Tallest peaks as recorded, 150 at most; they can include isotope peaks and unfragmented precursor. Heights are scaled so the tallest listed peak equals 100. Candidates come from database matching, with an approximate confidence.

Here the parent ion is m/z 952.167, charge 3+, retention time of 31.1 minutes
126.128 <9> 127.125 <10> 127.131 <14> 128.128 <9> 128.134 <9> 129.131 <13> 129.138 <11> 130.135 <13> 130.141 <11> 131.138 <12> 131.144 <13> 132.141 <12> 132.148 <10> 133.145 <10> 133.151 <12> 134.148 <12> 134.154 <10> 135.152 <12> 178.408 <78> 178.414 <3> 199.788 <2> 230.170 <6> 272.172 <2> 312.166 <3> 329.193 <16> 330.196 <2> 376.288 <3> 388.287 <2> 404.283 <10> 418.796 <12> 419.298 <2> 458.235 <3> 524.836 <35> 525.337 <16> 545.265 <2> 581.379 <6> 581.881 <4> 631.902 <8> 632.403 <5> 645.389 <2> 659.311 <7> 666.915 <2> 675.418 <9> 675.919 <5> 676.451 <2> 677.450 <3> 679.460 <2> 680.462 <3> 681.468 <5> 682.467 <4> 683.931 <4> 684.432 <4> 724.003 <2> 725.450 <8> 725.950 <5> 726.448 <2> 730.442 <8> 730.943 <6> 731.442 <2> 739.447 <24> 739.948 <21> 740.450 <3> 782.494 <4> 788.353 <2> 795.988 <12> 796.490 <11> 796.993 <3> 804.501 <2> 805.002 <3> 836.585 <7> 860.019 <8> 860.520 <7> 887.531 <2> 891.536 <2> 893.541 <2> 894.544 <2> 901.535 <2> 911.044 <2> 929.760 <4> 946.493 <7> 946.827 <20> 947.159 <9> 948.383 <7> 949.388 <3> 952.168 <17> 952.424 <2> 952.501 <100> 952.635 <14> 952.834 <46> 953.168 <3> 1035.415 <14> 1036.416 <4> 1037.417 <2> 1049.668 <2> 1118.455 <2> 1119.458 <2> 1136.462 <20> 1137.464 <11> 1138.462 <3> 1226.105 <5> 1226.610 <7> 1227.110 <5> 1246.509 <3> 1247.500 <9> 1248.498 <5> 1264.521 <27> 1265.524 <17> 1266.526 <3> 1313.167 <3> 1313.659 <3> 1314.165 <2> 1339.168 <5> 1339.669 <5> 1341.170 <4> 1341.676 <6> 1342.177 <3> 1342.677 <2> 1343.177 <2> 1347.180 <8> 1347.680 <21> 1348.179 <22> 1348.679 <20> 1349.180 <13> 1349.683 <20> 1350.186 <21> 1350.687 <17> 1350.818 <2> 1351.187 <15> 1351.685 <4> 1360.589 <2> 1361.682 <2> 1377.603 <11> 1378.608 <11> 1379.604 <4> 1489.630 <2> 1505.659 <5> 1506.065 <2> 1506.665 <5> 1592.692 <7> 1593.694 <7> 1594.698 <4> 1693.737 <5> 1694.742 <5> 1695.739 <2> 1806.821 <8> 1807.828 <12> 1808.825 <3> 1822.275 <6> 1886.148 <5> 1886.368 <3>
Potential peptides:
1) (tmtpro)-VK(tmtpro)PDLTSQIQTSC(cam)ENSEGPR [0.99]
PTMs: a TMTpro tag on the N-terminus, a TMTpro tag on K2 and carbamidomethylation on C13
Protein match: Centrosome and spindle pole-associated protein 1 (CSPP1, Q1MSJ5)
Measured neutral mass: 2853.479 Da
Peptide ends: one end was not made by the enzyme
Peak assignments: 272.172 = y(2), 329.193 = y(3), 458.235 = y(4), 545.265 = y(5), 659.311 = y(6), 788.353 = y(7), 948.383 = y(8), 1035.415 = y(9), 1136.462 = y(10), 1264.521 = y(11), 1377.603 = y(12), 1505.659 = y(13), 1592.692 = y(14), 1693.737 = y(15), 1806.821 = y(16), 1226.105 = y(19)++, 404.283 = b(1), 836.585 = b(2), 418.796 = b(2)++, 524.836 = b(4)++, 581.379 = b(5)++, 631.902 = b(6)++, 675.418 = b(7)++, 739.447 = b(8)++, 795.988 = b(9)++, 860.019 = b(10)++, 312.166 = y(3)-NH3, 1118.455 = y(10)-H2O, 1246.509 = y(11)-H2O, 1247.500 = y(11)-NH3, 1360.589 = y(12)-NH3, 730.442 = b(8)-H2O++, 901.535 = b(11)-H2O++, 376.288 = a(1), 946.493 = precursor-NH3+++, 952.168 = precursor+++, 645.389 = internal K(tmtpro)PD, 126.128 = tag reporter, 127.125 = tag reporter, 127.131 = tag reporter, 128.128 = tag reporter, 128.134 = tag reporter, 129.131 = tag reporter, 129.138 = tag reporter, 130.135 = tag reporter, 130.141 = tag reporter, 131.138 = tag reporter, 131.144 = tag reporter, 132.141 = tag reporter, 132.148 = tag reporter, 133.145 = tag reporter, 133.151 = tag reporter, 134.148 = tag reporter, 134.154 = tag reporter, 135.152 = tag reporter, 330.196 = y(3) 13C, 419.298 = b(2)++ 13C, 525.337 = b(4)++ 13C, 581.881 = b(5)++ 13C, 632.403 = b(6)++ 13C, 675.919 = b(7)++ 13C, 730.943 = b(8)-H2O++ 13C, 731.442 = b(8)-H2O++ 13C2, 739.948 = b(8)++ 13C, 740.450 = b(8)++ 13C2, 796.490 = b(9)++ 13C, 796.993 = b(9)++ 13C2, 860.520 = b(10)++ 13C, 946.827 = precursor-NH3+++ 13C, 947.159 = precursor-NH3+++ 13C2, 949.388 = y(8) 13C, 1036.416 = y(9) 13C, 1037.417 = y(9) 13C2, 1119.458 = y(10)-H2O 13C, 1137.464 = y(10) 13C, 1138.462 = y(10) 13C2, 1226.610 = y(19)++ 13C, 1227.110 = y(19)++ 13C2, 1248.498 = y(11)-NH3 13C, 1265.524 = y(11) 13C, 1266.526 = y(11) 13C2, 1378.608 = y(12) 13C, 1379.604 = y(12) 13C2, 1506.665 = y(13) 13C, 1593.694 = y(14) 13C, 1594.698 = y(14) 13C2, 1694.742 = y(15) 13C, 1695.739 = y(15) 13C2, 1807.828 = y(16) 13C, 1808.825 = y(16) 13C2

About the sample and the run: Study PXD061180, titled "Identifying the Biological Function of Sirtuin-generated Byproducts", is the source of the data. Organism of origin: Homo sapiens. Recorded for this sample: strain: HCT116; material: cell lysate; extract: soluble fraction after 48-58 °C heat gradient; multiplexed treatments: water control, O-acetyl-ADP-ribose, ADP-ribose, nicotinamide, NAD, AMP (1 mM each). Peptides were produced with trypsin as the protease. The measurements used Orbitrap Fusion Lumos as the mass spectrometer and HCD for fragmentation.